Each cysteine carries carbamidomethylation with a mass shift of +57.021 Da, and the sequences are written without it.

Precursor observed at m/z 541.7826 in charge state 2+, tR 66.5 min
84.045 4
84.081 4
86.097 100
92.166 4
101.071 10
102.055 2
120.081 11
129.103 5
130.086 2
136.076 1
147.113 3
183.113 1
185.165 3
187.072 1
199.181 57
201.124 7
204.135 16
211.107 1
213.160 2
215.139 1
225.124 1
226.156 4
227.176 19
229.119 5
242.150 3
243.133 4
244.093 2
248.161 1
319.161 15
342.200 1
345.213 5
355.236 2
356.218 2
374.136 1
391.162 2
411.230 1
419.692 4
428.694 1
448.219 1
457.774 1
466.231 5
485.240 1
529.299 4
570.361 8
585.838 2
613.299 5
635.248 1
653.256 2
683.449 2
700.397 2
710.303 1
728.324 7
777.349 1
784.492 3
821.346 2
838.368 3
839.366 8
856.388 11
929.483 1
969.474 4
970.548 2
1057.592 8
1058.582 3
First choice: LLDPPDPMGK (confidence 70%)
Peak labels:
84.045 4 unassigned
84.081 4 Imm-K-NH3
86.097 100 Imm-L/I
92.166 4 unassigned
101.071 10 unassigned
102.055 2 unassigned
120.081 11 unassigned
129.103 5 y1-H2O
130.086 2 y1-NH3
136.076 1 unassigned
147.113 3 y1
183.113 1 unassigned
185.165 3 unassigned
187.072 1 unassigned
199.181 57 a2
201.124 7 int. LD-CO
204.135 16 y2
211.107 1 unassigned
213.160 2 unassigned
215.139 1 unassigned
225.124 1 unassigned
226.156 4 unassigned
227.176 19 b2
229.119 5 int. LD
242.150 3 unassigned
243.133 4 unassigned
244.093 2 unassigned
248.161 1 unassigned
319.161 15 unassigned
342.200 1 b3
345.213 5 unassigned
355.236 2 unassigned
356.218 2 unassigned
374.136 1 unassigned
391.162 2 unassigned
411.230 1 unassigned
419.692 4 y8-H2O^2
428.694 1 y8^2
448.219 1 unassigned
457.774 1 unassigned
466.231 5 unassigned
485.240 1 y9^2
529.299 4 unassigned
570.361 8 unassigned
585.838 2 unassigned
613.299 5 unassigned
635.248 1 unassigned
653.256 2 unassigned
683.449 2 unassigned
700.397 2 unassigned
710.303 1 unassigned
728.324 7 unassigned
777.349 1 unassigned
784.492 3 unassigned
821.346 2 unassigned
838.368 3 unassigned
839.366 8 y8-NH3
856.388 11 y8
929.483 1 unassigned
969.474 4 y9
970.548 2 unassigned
1057.592 8 unassigned
1058.582 3 unassigned

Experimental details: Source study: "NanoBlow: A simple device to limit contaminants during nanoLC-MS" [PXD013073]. The sample was obtained from Mus musculus. Sample details: material: brain tryptic digest; dose: 100 ng peptide injected. Digestion of the proteins employed trypsin. Instrument and fragmentation method: Q Exactive, HCD.